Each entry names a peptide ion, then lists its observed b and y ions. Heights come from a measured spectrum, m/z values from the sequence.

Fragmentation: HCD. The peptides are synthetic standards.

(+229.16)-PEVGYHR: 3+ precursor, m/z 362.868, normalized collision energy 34
[156.59,9] = y2²⁺ | [175.12,34] = y1 | [238.12,6] = y3²⁺
[266.63,6] = y4²⁺ | [312.18,28] = y2 | [327.22,2] = b1
[456.27,100] = b2 | [475.24,17] = y3 | [532.26,58] = y4
[555.33,7] = b3 | [612.36,15] = b4 | [631.33,6] = y5

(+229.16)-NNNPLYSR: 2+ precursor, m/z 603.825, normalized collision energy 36
[175.12,45] = y1 | [262.15,10] = y2 | [344.21,18] = b1
[425.21,8] = y3 | [458.26,22] = b2 | [538.30,2] = y4
[572.30,100] = b3 | [635.35,29] = y5 | [669.35,12] = b4
[749.39,12] = y6 | [782.44,49] = b5 | [863.44,17] = y7
[945.50,16] = b6

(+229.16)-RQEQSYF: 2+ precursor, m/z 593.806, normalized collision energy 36
[166.09,45] = y1 | [329.15,29] = y2 | [386.22,47] = b4²⁺
[386.27,13] = b1 | [429.74,100] = b5²⁺ | [511.27,59] = b6²⁺
[514.33,7] = b2 | [643.37,37] = b3 | [771.43,23] = b4
[858.46,40] = b5 | [1021.53,11] = b6

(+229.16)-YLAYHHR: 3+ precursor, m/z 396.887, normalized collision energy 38
[175.12,100] = y1 | [225.12,22] = y3²⁺ | [312.18,51] = y2
[393.23,83] = b1 | [449.24,43] = y3 | [506.32,77] = b2
[577.35,64] = b3 | [612.30,14] = y4 | [683.34,8] = y5
[740.42,11] = b4

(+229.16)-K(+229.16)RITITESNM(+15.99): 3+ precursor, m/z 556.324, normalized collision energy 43
[166.05,100] = y1 | [280.10,12] = y2 | [294.22,3] = b1²⁺
[367.13,2] = y3 | [372.27,22] = b2²⁺ | [428.81,5] = b3²⁺
[479.33,30] = b4²⁺ | [535.88,21] = b5²⁺ | [586.40,35] = b6²⁺
[650.92,66] = b7²⁺ | [694.44,24] = b8²⁺ | [751.46,21] = b9²⁺
[957.66,1] = b4

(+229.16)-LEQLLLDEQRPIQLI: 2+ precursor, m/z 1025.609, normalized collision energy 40
[132.10,5] = y1 | [343.25,65] = b1 | [373.24,5] = y3
[472.30,84] = b2 | [583.38,9] = y5 | [600.36,100] = b3
[713.44,79] = b4 | [734.42,12] = b10²⁺ | [739.48,8] = y6
[782.95,2] = b11²⁺ | [826.52,57] = b5 | [839.49,4] = b12²⁺
[867.54,37] = y7 | [903.52,7] = b13²⁺ | [939.61,22] = b6
[996.58,61] = y8 | [1054.63,35] = b7 | [1111.61,16] = y9
[1183.68,9] = b8 | [1224.69,17] = y10 | [1311.74,4] = b9
[1337.78,13] = y11 | [1450.86,13] = y12 | [1578.92,3] = y13

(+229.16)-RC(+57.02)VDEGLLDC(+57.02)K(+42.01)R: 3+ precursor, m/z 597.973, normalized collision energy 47
[175.12,76] = y1 | [193.64,21] = b1²⁺ | [273.65,25] = b2²⁺
[323.19,6] = b3²⁺ | [380.70,100] = b4²⁺ | [386.27,18] = b1
[445.22,16] = b5²⁺ | [473.73,27] = b6²⁺ | [505.26,61] = y3
[530.28,23] = b7²⁺ | [546.30,2] = b2 | [586.82,2] = b8²⁺
[620.28,23] = y4 | [644.33,5] = b9²⁺ | [733.37,14] = y5
[760.40,12] = b4 | [846.45,2] = y6 | [889.44,3] = b5
[903.47,6] = y7 | [946.46,7] = b6 | [1059.55,3] = b7

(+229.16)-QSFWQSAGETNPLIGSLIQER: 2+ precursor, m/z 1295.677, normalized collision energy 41
[175.12,49] = y1 | [304.16,8] = y2 | [358.23,100] = b1
[432.22,10] = y3 | [445.26,91] = b2 | [545.30,9] = y4
[592.33,58] = b3 | [658.39,7] = y5 | [745.42,4] = y6
[778.41,21] = b4 | [802.44,19] = y7 | [906.47,20] = b5
[915.53,7] = y8 | [993.50,8] = b6 | [1064.54,4] = b7
[1121.56,4] = b8 | [1125.66,12] = y10 | [1239.71,2] = y11
[1250.60,3] = b9 | [1340.75,3] = y12 | [1465.69,3] = b11
[1526.82,2] = y14

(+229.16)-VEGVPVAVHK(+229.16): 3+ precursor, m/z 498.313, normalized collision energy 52
[257.17,19] = y2²⁺ | [329.24,23] = b1 | [376.28,52] = y1
[458.28,39] = b2 | [513.33,20] = y2 | [515.30,100] = b3
[612.40,3] = y3 | [614.37,54] = b4 | [683.44,2] = y4
[711.42,2] = b5 | [782.51,1] = y5 | [810.49,2] = b6

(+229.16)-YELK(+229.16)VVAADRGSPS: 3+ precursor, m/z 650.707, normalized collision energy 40
[106.05,4] = y1 | [203.10,100] = y2 | [290.13,4] = y3
[393.23,2] = b1 | [496.81,44] = b4²⁺ | [503.26,33] = y5
[522.28,23] = b2 | [546.35,36] = b5²⁺ | [595.88,35] = b6²⁺
[618.28,3] = y6 | [631.40,27] = b7²⁺ | [635.36,16] = b3
[658.38,12] = y11²⁺ | [666.92,11] = b8²⁺ | [689.32,8] = y7
[714.92,12] = y12²⁺ | [724.43,42] = b9²⁺ | [760.36,20] = y8
[859.43,18] = y9 | [874.51,4] = b12²⁺ | [958.50,15] = y10

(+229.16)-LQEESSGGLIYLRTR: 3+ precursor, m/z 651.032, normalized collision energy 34
[175.12,82] = y1 | [276.17,27] = y2 | [343.25,64] = b1
[354.71,18] = y5²⁺ | [411.25,18] = y6²⁺ | [432.27,9] = y3
[467.80,9] = y7²⁺ | [471.31,45] = b2 | [496.31,9] = y8²⁺
[545.35,18] = y4 | [568.33,9] = y10²⁺ | [600.36,73] = b3
[611.85,36] = y11²⁺ | [676.37,27] = y12²⁺ | [708.42,36] = y5
[729.40,64] = b4 | [740.89,9] = y13²⁺ | [804.92,27] = y14²⁺
[816.43,36] = b5 | [821.50,18] = y6 | [838.46,9] = b13²⁺
[888.99,27] = b14²⁺ | [903.46,18] = b6 | [960.48,18] = b7
[1017.51,100] = b8 | [1130.59,45] = b9 | [1243.67,9] = b10